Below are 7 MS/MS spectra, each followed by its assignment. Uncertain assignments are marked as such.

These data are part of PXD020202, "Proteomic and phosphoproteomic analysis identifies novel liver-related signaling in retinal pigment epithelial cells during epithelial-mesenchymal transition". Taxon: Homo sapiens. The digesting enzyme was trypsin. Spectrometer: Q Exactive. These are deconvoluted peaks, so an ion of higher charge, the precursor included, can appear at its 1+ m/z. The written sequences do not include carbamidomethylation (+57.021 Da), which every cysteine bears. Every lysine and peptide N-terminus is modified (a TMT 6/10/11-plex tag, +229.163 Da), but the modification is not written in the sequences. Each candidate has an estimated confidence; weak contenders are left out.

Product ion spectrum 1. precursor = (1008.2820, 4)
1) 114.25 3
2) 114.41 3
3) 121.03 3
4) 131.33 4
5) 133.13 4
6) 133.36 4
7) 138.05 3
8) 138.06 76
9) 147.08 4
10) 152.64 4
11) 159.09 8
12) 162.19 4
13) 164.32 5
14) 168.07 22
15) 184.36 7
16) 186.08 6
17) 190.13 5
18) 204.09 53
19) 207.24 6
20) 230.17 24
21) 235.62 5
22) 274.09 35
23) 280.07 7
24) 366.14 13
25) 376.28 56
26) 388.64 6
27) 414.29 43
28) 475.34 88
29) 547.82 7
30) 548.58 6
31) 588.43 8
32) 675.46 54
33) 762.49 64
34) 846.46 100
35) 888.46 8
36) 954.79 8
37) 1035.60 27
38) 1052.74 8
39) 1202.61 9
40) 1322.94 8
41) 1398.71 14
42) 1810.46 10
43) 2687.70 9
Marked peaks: 376.28: y1 +K; 475.34: y2 +V; 588.43: y3 +L; 675.46: y4 +S; 762.49: y5 +S; 1035.60: y7 +SW; 414.29: b2 +LA; 846.46: b6; 1398.71: b12-H3PO4; 1202.61: b19-H2O 2+; 159.09: imm W; 230.17: cleaved tag
Interpretation: LAPGYDPDTVAS[Phospho]PKPVSSTVSGTTQSWSSLVK
Conf.: 50%
Other candidates: LAPGYDPDT[Phospho]VASPKPVSSTVSGTTQSWSSLVK - 20%
Too few site-determining ions to place the modification firmly.
Measured neutral mass: 4029.099 Da

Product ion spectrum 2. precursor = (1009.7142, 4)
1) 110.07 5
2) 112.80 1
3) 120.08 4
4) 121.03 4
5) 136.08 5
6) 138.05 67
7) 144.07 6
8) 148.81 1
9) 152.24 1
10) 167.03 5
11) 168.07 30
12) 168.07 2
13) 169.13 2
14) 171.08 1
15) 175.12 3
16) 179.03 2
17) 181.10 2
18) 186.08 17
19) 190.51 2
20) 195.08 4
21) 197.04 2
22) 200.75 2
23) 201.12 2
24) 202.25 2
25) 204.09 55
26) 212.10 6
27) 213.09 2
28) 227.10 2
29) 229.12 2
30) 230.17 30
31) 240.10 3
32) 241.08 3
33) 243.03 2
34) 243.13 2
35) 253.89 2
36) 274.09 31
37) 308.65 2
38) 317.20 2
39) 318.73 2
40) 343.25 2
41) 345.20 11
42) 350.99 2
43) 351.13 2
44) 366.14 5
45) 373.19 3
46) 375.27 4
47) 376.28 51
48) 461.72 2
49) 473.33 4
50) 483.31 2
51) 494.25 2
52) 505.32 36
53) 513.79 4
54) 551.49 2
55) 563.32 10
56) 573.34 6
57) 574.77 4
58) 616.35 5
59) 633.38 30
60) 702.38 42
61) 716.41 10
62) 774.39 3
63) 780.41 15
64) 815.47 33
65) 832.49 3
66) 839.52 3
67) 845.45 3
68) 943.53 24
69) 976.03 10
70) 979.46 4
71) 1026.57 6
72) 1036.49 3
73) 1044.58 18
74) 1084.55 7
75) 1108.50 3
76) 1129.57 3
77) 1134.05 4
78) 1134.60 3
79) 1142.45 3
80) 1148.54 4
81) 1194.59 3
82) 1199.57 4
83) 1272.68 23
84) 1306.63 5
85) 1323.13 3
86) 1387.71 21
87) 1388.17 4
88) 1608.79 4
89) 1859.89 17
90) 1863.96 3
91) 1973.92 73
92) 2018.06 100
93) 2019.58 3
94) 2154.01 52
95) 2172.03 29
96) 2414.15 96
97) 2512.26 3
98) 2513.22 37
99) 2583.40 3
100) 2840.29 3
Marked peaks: 376.28: y1 +K; 505.32: y2 +E; 633.38: y3 +Q; 780.41: y4 +M[Oxidation]; 343.25: b1 +L; 573.34: b3 +TE; 702.38: b4 +E; 815.47: b5 +L; 943.53: b6 +Q; 1044.58: b7 +T; 1272.68: b9 +VE; 616.35: y3-NH3; 716.41: y4-CH4SO; 979.46: y6-NH3; 1026.57: b7-H2O; 2154.01: b17-NH3; 1134.05: b18-NH3 2+; 110.07: imm H; 136.08: imm Y; 230.17: cleaved tag
Interpretation: LTEELQTVENGYHDNPTLEVMET[Phospho]SSEM[Oxidation]QEK
Conf.: 30%
Other candidates: LTEELQTVENGYHDNPTLEVMETS[Phospho]SEM[Oxidation]QEK - 25%; LTEELQTVENGYHDNPTLEVMETSS[Phospho]EM[Oxidation]QEK - 20%; LTEELQTVENGYHDNPT[Phospho]LEVMETSSEM[Oxidation]QEK - 10%
Too few site-determining ions to place the modification firmly.
Measured neutral mass: 4034.828 Da

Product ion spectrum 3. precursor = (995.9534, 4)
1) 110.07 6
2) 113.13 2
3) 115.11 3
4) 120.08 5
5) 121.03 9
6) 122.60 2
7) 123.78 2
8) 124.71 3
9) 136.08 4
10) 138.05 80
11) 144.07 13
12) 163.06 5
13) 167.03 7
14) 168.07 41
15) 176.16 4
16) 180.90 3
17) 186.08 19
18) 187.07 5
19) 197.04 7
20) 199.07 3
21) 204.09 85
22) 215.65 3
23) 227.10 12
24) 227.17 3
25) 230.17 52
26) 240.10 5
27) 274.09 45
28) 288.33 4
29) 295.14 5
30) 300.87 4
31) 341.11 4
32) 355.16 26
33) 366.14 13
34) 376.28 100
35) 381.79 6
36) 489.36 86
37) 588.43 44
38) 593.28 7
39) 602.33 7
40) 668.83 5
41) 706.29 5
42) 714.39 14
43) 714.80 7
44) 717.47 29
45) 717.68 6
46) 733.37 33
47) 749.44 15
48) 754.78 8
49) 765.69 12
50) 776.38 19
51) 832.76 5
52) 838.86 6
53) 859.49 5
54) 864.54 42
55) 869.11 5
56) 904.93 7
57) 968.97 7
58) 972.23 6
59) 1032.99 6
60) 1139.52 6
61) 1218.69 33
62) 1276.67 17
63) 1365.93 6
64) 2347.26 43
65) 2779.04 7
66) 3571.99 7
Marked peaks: -
Interpretation: no peptide assigned
Measured neutral mass: 3979.784 Da

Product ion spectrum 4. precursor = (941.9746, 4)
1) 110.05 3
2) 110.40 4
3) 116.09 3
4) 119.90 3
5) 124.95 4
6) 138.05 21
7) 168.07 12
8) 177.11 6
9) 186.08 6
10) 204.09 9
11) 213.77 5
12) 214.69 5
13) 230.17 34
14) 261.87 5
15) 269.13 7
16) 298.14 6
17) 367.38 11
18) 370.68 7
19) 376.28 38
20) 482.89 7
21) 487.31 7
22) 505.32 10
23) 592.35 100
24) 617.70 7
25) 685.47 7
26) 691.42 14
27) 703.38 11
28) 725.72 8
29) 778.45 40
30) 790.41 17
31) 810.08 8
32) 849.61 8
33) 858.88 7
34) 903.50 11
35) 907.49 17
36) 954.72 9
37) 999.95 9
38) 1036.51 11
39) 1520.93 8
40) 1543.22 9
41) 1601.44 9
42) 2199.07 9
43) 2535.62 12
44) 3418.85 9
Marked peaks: 376.28: y1 +K; 505.32: y2 +E; 592.35: y3 +S; 691.42: y4 +V; 778.45: y5 +S; 907.49: y6 +E; 703.38: b5; 790.41: b6 +S; 903.50: b7 +I; 1036.51: b15 2+; 487.31: y2-H2O; 230.17: cleaved tag
Interpretation: ASSDLSIAS[Phospho]SEEDKLSQNACILESVSEK
Conf.: 45%
Other candidates: ASSDLSIASS[Phospho]EEDKLSQNACILESVSEK - 35%; ASSDLSIASSEEDKLS[Phospho]QNACILESVSEK - 5%
Too few site-determining ions to place the modification firmly.
Measured neutral mass: 3763.869 Da

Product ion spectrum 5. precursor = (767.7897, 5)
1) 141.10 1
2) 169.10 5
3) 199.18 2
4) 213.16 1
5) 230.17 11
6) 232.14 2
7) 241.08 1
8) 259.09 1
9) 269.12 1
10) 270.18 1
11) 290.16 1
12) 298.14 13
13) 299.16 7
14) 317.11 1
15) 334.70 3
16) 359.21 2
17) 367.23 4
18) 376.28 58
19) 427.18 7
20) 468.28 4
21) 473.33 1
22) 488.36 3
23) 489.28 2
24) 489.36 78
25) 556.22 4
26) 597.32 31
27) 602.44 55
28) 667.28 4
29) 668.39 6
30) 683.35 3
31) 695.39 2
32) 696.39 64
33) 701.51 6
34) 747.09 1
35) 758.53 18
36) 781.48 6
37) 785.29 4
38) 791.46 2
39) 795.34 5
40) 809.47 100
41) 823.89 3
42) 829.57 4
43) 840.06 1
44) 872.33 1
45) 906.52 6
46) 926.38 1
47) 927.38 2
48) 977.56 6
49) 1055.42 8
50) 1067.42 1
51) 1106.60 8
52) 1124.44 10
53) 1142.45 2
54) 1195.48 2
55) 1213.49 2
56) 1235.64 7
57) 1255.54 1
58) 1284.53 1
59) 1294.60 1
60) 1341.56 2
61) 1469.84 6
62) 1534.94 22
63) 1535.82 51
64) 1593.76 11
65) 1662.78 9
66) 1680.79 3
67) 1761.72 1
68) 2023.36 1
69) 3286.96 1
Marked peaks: 376.28: y1 +K; 489.36: y2 +I; 602.44: y3 +L; 701.51: y4 +V; 758.53: y5 +G; 829.57: y6 +A; 367.23: b1 +H; 468.28: b2 +T; 597.32: b3 +E; 299.16: b3 2+; 696.39: b4 +V; 809.47: b5 +L; 906.52: b6 +P; 977.56: b7 +A; 489.28: b7 2+; 1106.60: b8 +E; 1235.64: b9 +E; 1593.76: b12 +END; 1680.79: b13 +S; 1294.60: b24 2+; 290.16: b3-H2O 2+; 791.46: b5-H2O; 1662.78: b13-H2O; 668.39: a4; 781.48: a5; 141.10: int(PA-CO); 169.10: int(PA); 213.16: int(VL); 241.08: int(EE-H2O); 259.09: int(EE); 270.18: int(GVL); 298.14: int(PAE); 317.11: int(NDS); 427.18: int(PAEE); 556.22: int(PAEEE); 230.17: cleaved tag
Interpretation: HTEVLPAEEENDSLGADGTHGAGAMESAAGVLIK
Conf.: 99%
Modified residues: only the fixed ones
Precursor mass error: -0.7 ppm
Explained intensity: 78%
Bonds covered: 18 of 33
Measured neutral mass: 3833.912 Da

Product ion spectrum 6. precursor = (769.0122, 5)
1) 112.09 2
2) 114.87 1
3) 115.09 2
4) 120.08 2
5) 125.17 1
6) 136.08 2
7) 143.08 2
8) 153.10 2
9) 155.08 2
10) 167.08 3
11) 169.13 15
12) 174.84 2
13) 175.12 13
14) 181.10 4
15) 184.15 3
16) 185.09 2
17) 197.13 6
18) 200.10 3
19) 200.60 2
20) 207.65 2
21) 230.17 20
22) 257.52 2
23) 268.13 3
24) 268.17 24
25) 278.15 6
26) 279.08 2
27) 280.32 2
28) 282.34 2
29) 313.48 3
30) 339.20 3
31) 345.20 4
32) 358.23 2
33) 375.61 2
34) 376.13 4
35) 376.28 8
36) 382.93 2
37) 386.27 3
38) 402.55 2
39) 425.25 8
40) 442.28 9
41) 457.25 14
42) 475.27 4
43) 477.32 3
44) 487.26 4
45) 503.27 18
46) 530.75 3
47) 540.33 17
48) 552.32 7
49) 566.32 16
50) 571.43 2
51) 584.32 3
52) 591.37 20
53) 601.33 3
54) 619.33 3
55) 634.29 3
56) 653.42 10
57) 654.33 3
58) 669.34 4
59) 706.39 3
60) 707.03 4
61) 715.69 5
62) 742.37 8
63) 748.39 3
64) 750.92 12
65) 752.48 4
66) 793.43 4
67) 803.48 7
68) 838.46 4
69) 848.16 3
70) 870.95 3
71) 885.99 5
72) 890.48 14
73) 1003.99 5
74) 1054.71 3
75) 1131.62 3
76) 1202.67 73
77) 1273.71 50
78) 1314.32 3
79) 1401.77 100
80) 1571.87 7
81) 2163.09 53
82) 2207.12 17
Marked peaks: 376.28: y1 +K; 477.32: y2 +T; 591.37: y4 +GG; 706.39: y5 +D; 793.43: y6 +S; 890.48: y7 +P; 386.27: b1 +R; 838.46: b5; 566.32: b8 2+ +PPV; 1202.67: b9 +A; 1273.71: b10 +A; 1401.77: b11 +Q; 750.92: b12 2+ +V; 1571.87: b13 +A; 885.99: b15 2+ +AQ; 487.26: y8-H3PO4 2+; 584.32: y10-H3PO4 2+; 115.09: int(AA-CO); 143.08: int(AA); 167.08: int(PS-H2O); 169.13: int(PV-CO); 185.09: int(PS); 197.13: int(PV); 200.10: int(AQ); 268.17: int(PVA); 279.08: int(PT[Phospho]); 339.20: int(PVAA); 376.13: int(PPT[Phospho]); 112.09: imm R-NH3; 230.17: cleaved tag
Interpretation: RPPEEPPVAAQVAAQVAAPVALPSPPT[Phospho]PSDGGTK
Conf.: 95%
Modified residues: phosphorylation on T27
Precursor mass error: +0.5 ppm
Explained intensity: 59%
Bonds covered: 15 of 33
Measured neutral mass: 3840.025 Da

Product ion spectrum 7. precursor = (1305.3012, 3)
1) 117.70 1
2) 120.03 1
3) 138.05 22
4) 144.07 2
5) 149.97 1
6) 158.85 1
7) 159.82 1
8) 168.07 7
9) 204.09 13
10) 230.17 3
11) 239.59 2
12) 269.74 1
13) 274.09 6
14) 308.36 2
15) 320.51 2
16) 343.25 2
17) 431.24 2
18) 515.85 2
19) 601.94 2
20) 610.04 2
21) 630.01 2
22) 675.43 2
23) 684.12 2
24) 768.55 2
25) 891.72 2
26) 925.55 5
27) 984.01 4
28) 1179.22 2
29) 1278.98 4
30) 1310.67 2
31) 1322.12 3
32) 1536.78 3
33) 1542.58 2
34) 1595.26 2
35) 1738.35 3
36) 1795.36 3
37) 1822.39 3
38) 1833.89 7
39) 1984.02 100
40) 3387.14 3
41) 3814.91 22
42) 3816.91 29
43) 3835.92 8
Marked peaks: 1310.67: y11; 1536.78: y13 +PE; 1984.02: y17; 343.25: b1 +I; 984.01: y17-NH3 2+; 230.17: cleaved tag
Interpretation: ITSVSTGNLCTEEQT[Phospho]PPPRPEAYPIPTQTYTR
Conf.: 25%
Other candidates: ITSVS[Phospho]TGNLCTEEQTPPPRPEAYPIPTQTYTR - 10%; IT[Phospho]SVSTGNLCTEEQTPPPRPEAYPIPTQTYTR - 10%; ITS[Phospho]VSTGNLCTEEQTPPPRPEAYPIPTQTYTR - 10%
Too few site-determining ions to place the modification firmly.
Measured neutral mass: 3912.882 Da